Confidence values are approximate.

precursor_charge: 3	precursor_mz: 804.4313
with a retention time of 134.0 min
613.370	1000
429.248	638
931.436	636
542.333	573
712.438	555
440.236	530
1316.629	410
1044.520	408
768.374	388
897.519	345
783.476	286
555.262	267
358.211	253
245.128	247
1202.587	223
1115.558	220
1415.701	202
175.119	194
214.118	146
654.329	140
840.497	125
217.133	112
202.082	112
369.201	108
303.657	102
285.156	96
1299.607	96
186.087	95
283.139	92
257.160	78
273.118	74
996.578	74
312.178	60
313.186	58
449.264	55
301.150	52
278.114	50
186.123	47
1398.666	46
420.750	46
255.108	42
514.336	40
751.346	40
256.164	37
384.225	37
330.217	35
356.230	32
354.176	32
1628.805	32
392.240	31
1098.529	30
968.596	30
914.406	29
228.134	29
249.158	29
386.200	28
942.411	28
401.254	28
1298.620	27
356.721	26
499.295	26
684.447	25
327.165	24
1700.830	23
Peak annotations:
y1 +R	175.12
b3 +NGL	285.16
b4 +V	384.23
a3	257.16
a4	356.23
Peptide call: NGLVATEVLM[Oxidation]WFYVGEIIGKR
Estimated confidence: outside chance, 30%
Close rivals: RVM[Oxidation]LWDVQSGQMLRLLVGHR as its M+1 isotope (outside chance, 10%); something else (uncertain, 60%)

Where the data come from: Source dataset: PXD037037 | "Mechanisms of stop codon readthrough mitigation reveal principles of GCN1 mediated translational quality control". Organisms in this study: Caenorhabditis elegans and Homo sapiens. Worm lysates were used for GFP-Trap or UV-crosslinked biotinylated-probe mRNA pull-down. Bound proteins were digested on-bead with the iST kit (trypsin) and measured label-free on a Q Exactive HF. The proteins had been digested by trypsin. Fragmentation by HCD; spectra measured on Q Exactive HF.